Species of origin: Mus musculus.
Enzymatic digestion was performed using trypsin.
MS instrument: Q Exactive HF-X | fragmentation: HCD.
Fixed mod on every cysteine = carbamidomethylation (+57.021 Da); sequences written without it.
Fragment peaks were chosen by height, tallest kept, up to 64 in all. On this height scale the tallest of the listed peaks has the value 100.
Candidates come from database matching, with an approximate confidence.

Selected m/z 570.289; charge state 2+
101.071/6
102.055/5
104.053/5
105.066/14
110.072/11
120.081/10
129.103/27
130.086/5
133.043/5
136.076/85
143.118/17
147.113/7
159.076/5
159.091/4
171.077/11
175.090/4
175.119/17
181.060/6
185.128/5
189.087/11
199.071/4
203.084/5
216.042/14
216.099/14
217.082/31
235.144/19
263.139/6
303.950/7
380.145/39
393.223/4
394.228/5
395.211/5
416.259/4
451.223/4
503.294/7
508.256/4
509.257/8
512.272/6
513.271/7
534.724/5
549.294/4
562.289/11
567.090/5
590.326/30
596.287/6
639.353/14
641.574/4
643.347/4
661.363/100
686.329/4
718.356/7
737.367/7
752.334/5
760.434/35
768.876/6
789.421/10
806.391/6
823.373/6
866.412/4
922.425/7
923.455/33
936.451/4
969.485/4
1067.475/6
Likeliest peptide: TDYVASSIQR, 0.99
Formula: C48H78N14O18 | Explained intensity: 52% | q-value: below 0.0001 | Protein's organism: Mus musculus | Stretches of unproven order: T1-D2, I8-Q9
Annotation: 101.071 immonium Q, 136.076 immonium Y, 159.076 int. AS, 175.119 y(1), 189.087 a(2), 199.071 b(2)-H2O, 217.082 b(2), 235.144 int. YV-CO, 263.139 int. YV, 380.145 b(3), 416.259 y(3), 503.294 y(4), 590.326 y(5), 643.347 y(6)-H2O, 661.363 y(6), 760.434 y(7)